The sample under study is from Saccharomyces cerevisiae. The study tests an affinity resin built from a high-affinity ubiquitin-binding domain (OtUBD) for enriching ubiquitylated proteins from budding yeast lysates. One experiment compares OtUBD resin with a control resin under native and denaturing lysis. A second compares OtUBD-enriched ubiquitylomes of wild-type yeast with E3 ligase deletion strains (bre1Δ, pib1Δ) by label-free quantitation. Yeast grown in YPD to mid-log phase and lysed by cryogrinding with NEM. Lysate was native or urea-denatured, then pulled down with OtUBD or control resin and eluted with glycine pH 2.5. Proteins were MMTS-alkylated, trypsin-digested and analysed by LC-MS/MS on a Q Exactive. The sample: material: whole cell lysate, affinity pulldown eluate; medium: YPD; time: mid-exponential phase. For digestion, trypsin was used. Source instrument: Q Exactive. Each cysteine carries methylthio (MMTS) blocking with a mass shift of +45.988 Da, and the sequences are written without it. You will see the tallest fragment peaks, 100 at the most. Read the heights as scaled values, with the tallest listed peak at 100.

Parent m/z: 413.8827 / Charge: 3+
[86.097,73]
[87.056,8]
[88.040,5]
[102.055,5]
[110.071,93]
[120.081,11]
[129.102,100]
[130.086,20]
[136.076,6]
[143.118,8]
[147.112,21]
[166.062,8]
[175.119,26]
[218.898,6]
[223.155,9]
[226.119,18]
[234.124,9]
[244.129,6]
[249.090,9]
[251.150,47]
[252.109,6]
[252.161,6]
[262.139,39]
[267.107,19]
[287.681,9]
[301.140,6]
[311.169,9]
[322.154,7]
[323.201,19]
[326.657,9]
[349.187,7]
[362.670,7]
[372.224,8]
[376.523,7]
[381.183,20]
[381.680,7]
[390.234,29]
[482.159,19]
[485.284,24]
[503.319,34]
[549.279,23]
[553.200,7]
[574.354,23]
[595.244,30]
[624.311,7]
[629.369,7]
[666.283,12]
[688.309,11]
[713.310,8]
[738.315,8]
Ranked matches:
  LHNDDAAIKDK	almost certain
Mods: none
Molecular formula: C52H86N16O19
Theoretical neutral mass: 1238.6255 Da
Precursor error: +0.6 ppm
Matched intensity: 67%
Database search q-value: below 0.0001
Observed mass: 1238.626 Da
Residues the ladder does not order: L1-H2, N3-D5
Annotation: 147.11 [y1] | 262.14 [y2] | 390.23 [y3] | 503.32 [y4] | 252.16 [y4++] | 574.35 [y5] | 287.68 [y5++] | 323.20 [y6++] | 251.15 [b2] | 595.24 [b5] | 666.28 [b6] | 129.10 [y1-H2O] | 130.09 [y1-NH3] | 244.13 [y2-H2O] | 372.22 [y3-H2O] | 223.16 [a2] | 252.11 [int HN] | 482.16 [int HNDD] | 86.10 [Imm-L/I] | 87.06 [Imm-N] | 88.04 [Imm-D] | 110.07 [Imm-H]